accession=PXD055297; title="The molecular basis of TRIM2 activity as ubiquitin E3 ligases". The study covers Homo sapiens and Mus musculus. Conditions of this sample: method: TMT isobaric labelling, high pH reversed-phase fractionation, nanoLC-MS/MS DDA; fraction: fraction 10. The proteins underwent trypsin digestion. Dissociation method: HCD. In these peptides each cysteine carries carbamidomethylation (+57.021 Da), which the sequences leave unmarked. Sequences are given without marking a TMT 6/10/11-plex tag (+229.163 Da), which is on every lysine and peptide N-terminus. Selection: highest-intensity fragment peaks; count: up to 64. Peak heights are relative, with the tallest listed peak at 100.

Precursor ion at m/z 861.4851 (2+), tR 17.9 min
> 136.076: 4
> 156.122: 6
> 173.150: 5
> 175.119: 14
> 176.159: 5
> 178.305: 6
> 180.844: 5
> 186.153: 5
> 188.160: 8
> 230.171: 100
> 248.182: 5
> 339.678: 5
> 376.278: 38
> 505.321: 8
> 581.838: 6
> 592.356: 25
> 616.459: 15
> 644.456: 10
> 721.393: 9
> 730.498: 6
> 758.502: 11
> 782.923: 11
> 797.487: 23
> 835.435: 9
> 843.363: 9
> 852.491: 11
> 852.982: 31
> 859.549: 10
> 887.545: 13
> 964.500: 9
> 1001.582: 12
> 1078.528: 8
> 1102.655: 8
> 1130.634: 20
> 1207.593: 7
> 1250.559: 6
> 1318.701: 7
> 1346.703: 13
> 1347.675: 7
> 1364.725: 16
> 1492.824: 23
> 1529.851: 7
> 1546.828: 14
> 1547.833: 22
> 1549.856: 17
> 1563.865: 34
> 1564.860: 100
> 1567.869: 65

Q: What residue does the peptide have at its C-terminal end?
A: Lysine (K).

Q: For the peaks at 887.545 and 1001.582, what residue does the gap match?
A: Gap 114.037: asparagine (N), residue mass 114.043.

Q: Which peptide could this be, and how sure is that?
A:
1) GKNENESEK | 0.99

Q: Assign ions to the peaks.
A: 230.17 (whole tag), 376.28 (y(1)), 505.32 (y(2)), 592.36 (y(3)), 616.46 (a(2)), 644.46 (b(2)), 721.39 (y(4)), 730.50 (a(3)), 758.50 (b(3)), 835.44 (y(5)), 852.49 (p-H2O 2+), 852.98 (p-NH3 2+), 859.55 (a(4)), 887.55 (b(4)), 964.50 (y(6)), 1001.58 (b(5)), 1078.53 (y(7)), 1130.63 (b(6)), 1318.70 (a(8)), 1346.70 (b(8))